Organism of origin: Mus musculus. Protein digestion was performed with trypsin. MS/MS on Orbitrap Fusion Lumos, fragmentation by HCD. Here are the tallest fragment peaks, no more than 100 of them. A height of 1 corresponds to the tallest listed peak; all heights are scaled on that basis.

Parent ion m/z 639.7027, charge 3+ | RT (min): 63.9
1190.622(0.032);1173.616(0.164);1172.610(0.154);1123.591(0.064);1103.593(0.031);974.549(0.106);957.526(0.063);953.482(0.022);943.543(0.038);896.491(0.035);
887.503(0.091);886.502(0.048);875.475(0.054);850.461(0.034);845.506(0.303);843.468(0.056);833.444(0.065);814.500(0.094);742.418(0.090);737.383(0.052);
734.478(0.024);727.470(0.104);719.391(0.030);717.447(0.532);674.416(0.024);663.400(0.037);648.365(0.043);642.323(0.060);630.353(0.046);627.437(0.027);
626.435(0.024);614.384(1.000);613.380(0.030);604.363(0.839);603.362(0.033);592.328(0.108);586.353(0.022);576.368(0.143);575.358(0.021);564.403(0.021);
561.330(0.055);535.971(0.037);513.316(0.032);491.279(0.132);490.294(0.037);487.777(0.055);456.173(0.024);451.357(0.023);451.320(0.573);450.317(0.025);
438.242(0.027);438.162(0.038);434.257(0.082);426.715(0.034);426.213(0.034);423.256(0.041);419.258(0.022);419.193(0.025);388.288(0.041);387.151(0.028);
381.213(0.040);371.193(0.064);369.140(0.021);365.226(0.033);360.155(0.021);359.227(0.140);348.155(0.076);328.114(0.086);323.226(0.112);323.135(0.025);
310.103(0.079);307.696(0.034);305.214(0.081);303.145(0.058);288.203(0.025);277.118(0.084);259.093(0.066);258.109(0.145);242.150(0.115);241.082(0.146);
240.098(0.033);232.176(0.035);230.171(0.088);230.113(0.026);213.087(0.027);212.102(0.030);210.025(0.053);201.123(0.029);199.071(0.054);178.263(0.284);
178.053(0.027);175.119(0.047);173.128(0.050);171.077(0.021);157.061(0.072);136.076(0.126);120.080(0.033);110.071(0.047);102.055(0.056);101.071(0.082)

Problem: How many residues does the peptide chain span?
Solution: 11 residues in total.

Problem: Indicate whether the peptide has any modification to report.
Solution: Yes, namely a TMTpro tag on the N-terminus and a TMTpro tag on K11.

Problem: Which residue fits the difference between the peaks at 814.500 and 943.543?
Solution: The separation is 129.043, consistent with glutamate (E) at residue mass 129.043.

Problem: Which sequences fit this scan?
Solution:
#1 [+304.2071]-EGILQEESIYK[+304.2071] 0.99

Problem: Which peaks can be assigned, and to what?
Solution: 101.071 is immonium Q | 102.055 is immonium E | 136.076 is immonium Y | 173.128 is int SI-CO | 201.123 is int SI | 230.113 is int QE-CO | 240.098 is int QE-H2O | 241.082 is int EE-H2O | 242.150 is int LQ | 258.109 is int QE | 259.093 is int EE | 305.214 is tag ion | 307.696 is y2^2+ | 369.140 is int QEE-H2O | 371.193 is int LQE | 387.151 is int QEE | 434.257 is b1 | 451.320 is y1 | 491.279 is b2 | 576.368 is a3 | 586.353 is b3-H2O | 604.363 is b3 | 614.384 is y2 | 648.365 is y8-H2O^2+ | 717.447 is b4 | 727.470 is y3 | 742.418 is y10^2+ | 814.500 is y4 | 845.506 is b5 | 943.543 is y5 | 957.526 is b6-NH3 | 974.549 is b6 | 1103.593 is b7 | 1172.610 is b8-H2O | 1173.616 is b8-H2O 13C | 1190.622 is b8

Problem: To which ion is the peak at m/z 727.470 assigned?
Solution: m/z 727.470 is due to y3, that is, the last 3 residues (IYK), charge 1+.